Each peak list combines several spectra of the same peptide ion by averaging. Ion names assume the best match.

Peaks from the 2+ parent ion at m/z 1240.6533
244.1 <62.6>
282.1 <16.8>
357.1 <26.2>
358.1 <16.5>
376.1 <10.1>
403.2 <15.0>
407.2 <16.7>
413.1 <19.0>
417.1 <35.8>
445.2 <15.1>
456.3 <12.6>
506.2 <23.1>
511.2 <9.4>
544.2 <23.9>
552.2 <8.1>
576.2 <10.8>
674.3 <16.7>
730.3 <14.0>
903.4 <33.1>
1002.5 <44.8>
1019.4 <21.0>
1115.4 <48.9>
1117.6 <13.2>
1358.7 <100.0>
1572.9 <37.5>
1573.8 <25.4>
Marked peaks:
- y2 +PK, 244.1
- y3 +I, 357.1
- y4 +V, 456.3
- y9, 1019.4
- y12 +PEL, 1358.7
- y14 +TL, 1572.9
- y9-17, 1002.5
- b4-18, 417.1
- a4, 407.2
- a5, 506.2
- y14 M+1, 1573.8
Proposed sequence: YASLVMSGVTLPELGFTEEVIPK
Conf.: 90%
Explained intensity: 60%
Order taken from the database: Y1-V9, T10-L11, P12-L14, G15-E19, P22-K23

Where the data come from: The biological source of the sample is Zea mays. Fragmentation was carried out by HCD. Fragment masses are of low resolution, good to about 0.5 m/z.